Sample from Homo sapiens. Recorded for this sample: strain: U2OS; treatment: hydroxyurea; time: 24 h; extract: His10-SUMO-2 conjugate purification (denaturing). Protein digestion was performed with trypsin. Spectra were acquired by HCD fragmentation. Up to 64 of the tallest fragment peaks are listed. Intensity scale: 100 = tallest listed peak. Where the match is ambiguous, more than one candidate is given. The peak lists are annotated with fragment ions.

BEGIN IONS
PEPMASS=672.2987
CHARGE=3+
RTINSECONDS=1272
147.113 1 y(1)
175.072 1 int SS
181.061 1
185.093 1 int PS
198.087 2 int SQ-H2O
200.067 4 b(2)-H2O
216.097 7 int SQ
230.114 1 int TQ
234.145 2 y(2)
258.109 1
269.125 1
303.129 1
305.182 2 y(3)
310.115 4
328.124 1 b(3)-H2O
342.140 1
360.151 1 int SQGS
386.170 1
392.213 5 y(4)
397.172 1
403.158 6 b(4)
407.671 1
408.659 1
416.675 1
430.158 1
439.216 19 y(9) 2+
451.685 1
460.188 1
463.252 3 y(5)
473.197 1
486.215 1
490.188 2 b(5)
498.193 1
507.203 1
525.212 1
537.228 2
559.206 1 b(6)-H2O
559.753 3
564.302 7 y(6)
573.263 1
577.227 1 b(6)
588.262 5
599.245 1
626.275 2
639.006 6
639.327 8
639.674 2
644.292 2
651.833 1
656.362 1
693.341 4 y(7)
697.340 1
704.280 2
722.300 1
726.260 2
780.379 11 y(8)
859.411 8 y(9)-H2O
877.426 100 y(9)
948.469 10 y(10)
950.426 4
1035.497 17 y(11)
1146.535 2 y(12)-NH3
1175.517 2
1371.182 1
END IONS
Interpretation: [+43.0058]-SSQGSSSSTQSAPSETASASK (very strong)
Monoisotopic mass: 2013.8723 Da
Organism: Homo sapiens